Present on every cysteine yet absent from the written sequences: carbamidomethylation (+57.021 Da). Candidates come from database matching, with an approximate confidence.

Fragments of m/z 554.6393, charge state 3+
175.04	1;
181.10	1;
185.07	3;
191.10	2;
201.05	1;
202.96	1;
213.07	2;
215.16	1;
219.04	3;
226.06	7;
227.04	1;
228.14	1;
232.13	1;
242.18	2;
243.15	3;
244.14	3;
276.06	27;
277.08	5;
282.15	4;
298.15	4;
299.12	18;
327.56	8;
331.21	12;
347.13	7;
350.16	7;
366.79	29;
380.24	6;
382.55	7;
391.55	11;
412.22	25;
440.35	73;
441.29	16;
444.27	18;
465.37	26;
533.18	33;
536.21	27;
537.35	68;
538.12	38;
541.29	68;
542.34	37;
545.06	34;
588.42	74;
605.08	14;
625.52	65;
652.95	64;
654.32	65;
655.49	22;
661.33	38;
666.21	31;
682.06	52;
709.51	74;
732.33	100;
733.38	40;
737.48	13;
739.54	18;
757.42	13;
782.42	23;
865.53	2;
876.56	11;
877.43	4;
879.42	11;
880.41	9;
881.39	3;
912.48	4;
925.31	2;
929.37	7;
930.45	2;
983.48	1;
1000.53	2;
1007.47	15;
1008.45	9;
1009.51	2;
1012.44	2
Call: WKILLQFQCRNR (confidence 0.80)
Observed mass: 1660.896 Da
Matched peaks: 298.15: b2-NH3, 391.55: b6²⁺, 412.22: y9³⁺, 465.37: b7²⁺, 541.29: b4, 605.08: y4, 654.32: b5, 655.49: b5 13C, 782.42: b6, 912.48: b7-NH3, 929.37: b7, 930.45: b7 13C

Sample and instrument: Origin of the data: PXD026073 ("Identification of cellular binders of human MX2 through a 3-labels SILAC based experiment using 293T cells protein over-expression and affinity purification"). The sample material stems from Homo sapiens. Recorded for this sample: strain: 293T; material: cell lysate; extract: streptavidin affinity purification. Proteolysis was carried out with trypsin. Instrument of acquisition: LTQ Orbitrap Velos. Fragment m/z values are accurate only to about 0.5.